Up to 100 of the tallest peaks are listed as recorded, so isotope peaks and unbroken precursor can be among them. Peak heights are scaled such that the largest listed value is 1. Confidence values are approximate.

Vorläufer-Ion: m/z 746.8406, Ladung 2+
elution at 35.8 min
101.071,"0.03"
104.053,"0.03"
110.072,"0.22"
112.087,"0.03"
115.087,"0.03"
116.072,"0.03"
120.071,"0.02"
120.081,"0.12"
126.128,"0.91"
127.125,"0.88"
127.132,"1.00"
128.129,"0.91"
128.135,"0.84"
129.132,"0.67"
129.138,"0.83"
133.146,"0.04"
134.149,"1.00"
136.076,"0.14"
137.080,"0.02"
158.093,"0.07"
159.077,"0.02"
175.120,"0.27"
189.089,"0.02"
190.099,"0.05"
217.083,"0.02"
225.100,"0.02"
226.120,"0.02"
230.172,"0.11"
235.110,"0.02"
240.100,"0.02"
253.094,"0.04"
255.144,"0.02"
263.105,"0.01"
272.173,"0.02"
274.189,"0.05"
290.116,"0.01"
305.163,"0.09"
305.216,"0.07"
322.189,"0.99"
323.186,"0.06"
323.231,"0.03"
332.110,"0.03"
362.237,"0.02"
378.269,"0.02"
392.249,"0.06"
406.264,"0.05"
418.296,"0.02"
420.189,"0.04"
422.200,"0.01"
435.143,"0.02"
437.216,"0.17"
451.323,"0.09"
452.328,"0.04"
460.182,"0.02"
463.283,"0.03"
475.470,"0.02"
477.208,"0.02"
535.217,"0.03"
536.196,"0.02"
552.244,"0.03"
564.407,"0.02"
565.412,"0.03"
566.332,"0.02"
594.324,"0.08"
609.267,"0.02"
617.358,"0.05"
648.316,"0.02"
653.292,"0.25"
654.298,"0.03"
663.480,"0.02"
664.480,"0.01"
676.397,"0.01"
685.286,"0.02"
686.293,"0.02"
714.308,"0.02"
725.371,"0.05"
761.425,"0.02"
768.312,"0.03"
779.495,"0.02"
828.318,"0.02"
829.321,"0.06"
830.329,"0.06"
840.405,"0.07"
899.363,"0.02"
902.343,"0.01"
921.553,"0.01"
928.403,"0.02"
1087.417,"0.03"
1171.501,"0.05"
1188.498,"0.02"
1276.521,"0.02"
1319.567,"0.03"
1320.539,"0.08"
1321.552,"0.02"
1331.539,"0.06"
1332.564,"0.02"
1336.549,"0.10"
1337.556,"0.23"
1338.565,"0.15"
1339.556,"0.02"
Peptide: [TMTpro]-TGMMDTDDFR - very high, 99%
Mods: a TMTpro tag on the N-terminus; Theoretical neutral mass: 1491.6659 Da; Mass error: +0.5 ppm; Bond coverage: 9 of 9; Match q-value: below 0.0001; Precursor neutral mass: 1491.667 Da
Ion assignments: 175.120 y1 +R; 322.189 y2 +F; 437.216 y3 +D; 552.244 y4 +D; 653.292 y5 +T; 768.312 y6 +D; 899.363 y7 +M; 1087.417 y9 +GM; 406.264 b1 +[TMTpro]-T; 463.283 b2 +G; 594.324 b3 +M; 725.371 b4 +M; 840.405 b5 +D; 1171.501 b8 +TDD; 158.093 y1-17; 305.163 y2-17; 420.189 y3-17; 535.217 y4-17; 378.269 a1; 566.332 a3; 189.089 int DT-28; 217.083 int DT; 235.110 int DF-28; 263.105 int DF; 332.110 int DTD; 104.053 M immonium; 112.087 R-17 immonium; 120.081 F immonium; 305.216 intact tag; 126.128 reporter; 127.125 reporter; 127.132 reporter; 128.129 reporter; 128.135 reporter; 129.132 reporter; 129.138 reporter; 133.146 reporter; 134.149 reporter; 654.298 y5 isotope

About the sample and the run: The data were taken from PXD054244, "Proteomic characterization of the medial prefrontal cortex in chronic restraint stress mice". The sample was taken from Mus musculus. Sample details: material: medial prefrontal cortex. The digestion used trypsin. The mass spectrometer was Orbitrap Fusion Lumos.